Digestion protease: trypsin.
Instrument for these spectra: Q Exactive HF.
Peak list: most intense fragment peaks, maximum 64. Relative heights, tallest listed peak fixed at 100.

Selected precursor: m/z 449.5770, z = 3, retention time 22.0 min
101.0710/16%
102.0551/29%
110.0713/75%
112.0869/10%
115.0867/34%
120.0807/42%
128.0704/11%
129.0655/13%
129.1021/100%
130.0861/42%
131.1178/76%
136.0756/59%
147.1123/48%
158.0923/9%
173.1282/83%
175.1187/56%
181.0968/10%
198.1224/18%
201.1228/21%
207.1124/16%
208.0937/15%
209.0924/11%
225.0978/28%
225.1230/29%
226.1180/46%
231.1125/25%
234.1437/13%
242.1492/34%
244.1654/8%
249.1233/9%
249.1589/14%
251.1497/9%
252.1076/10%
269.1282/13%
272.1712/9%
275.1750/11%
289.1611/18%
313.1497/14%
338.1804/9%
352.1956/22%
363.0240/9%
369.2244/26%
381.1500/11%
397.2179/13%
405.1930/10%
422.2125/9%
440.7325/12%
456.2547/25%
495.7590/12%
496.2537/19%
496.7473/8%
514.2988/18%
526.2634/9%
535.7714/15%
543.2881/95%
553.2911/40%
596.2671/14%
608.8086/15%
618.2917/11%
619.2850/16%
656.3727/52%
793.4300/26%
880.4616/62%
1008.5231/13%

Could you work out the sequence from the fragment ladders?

Precursor m/z 449.5770, charge 3+, neutral mass 1345.709 Da.

y ladder, starting at 19.018 for water plus a proton, read from the C-terminus:
y1 175.1187: +156.1009 = R
y2 272.1712: +97.0525 = P
y3 369.2244: +97.0532 = P
y4 456.2547: +87.0303 = S
y5 543.2881: +87.0334 = S
y6 656.3727: +113.0846 = L/I
y7 793.4300: +137.0573 = H
y8 880.4616: +87.0316 = S
y9 1008.5231: +128.0615 = Q
From the end of the y ladder to the whole peptide (MH+): 338.19 = residues not identified by this step

That gives {338.19}QSHLSSPPR; these steps do not settle the rest. L is written for L/I.

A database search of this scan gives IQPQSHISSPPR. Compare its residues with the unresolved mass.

338.19: IQP, 338.195 by calculation
Total: 1345.710 Da calculated, 1345.709 Da from the precursor.

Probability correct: 99%
Fragment annotation: y5 = 543.2881; Imm-H = 110.0713; y8 = 880.4616; y1 = 175.1187; y6 = 656.3727; y10^2 = 553.2911; b2 = 242.1492; b2-NH3 = 225.1230; y7 = 793.4300; y3 = 369.2244; y4 = 456.2547; y3-NH3 = 352.1956; y9-NH3^2 = 496.2537; Imm-Q = 101.0710; y11-NH3^2 = 608.8086; internal PQS = 313.1497; y7^2 = 397.2179; y9 = 1008.5231; y8^2 = 440.7325; y9-H2O^2 = 495.7590; Imm-R-NH3 = 112.0869; internal SHI = 338.1804; y1-NH3 = 158.0923; y5-NH3 = 526.2634; y2 = 272.1712